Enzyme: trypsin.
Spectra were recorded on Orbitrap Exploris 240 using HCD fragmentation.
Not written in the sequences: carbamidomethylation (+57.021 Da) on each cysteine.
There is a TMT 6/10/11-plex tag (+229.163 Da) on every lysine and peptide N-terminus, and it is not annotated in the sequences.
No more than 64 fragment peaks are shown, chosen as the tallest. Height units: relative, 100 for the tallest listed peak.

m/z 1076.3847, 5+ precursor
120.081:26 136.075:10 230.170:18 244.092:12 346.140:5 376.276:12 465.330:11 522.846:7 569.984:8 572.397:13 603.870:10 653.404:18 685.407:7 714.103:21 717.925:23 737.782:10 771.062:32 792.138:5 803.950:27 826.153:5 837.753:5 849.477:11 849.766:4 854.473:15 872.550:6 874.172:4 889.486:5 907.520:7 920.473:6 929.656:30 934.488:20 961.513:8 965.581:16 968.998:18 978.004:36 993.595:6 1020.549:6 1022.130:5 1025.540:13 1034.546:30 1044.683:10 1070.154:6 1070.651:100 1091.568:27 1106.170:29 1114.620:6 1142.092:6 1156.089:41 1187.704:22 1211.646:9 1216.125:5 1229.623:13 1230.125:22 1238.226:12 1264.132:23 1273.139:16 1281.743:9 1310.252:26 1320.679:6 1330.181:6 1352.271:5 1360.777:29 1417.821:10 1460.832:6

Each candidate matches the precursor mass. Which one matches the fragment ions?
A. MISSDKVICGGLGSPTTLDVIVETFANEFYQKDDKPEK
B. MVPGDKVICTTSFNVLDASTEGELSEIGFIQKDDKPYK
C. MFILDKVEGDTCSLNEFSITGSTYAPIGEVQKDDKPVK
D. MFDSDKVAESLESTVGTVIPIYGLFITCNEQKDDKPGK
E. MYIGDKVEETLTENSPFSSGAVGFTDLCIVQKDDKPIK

Candidate C.

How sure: confident
Ion assignments:
| m/z | ion |
|---|---|
| 1070.651 | y13 2+ |
| 1156.089 | b16 2+ |
| 978.004 | b13 2+ |
| 929.656 | y4 |
| 1034.546 | b14 2+ |
| 1106.170 | y14 2+ |
| 1360.777 | y19 2+ |
| 1091.568 | b15 2+ |
| 803.950 | b10 2+ |
| 120.081 | immonium F |
| 1310.252 | y18 2+ |
| 717.925 | b8 2+ |
| 1264.132 | b18-H2O 2+ |
| 1230.125 | b17 2+ M+1 |
| 1187.704 | y15 2+ |
| 714.103 | y13 3+ |
| 934.488 | b12 2+ |
| 968.998 | b13-H2O 2+ |
| 230.170 | tag ion |
| 653.404 | b7 2+ |
| 965.581 | y11 2+ |
| 1273.139 | b18 2+ |
| 854.473 | b11 2+ |
| 1229.623 | b17 2+ |
| 1025.540 | b14-H2O 2+ |
| 572.397 | y3 |
| 376.276 | y1 |
| 1238.226 | y16 2+ |
| 244.092 | int. NE |
| 849.477 | b5 |
| 465.330 | y4 2+ |
| 1417.821 | b8-NH3 |
| 136.075 | immonium Y |
| 737.782 | y14 3+ |
| 603.870 | b6 2+ |
| 1044.683 | y5 |
| 1281.743 | y17 2+ |
| 522.846 | y5 2+ |
| 907.520 | y19 3+ |
| 1320.679 | b19-H2O 2+ |
| 1460.832 | y21 2+ |
| 872.550 | y9 2+ |
| 1352.271 | y19-NH3 2+ |
| 792.138 | y15 3+ |
| 1022.130 | y12 2+ |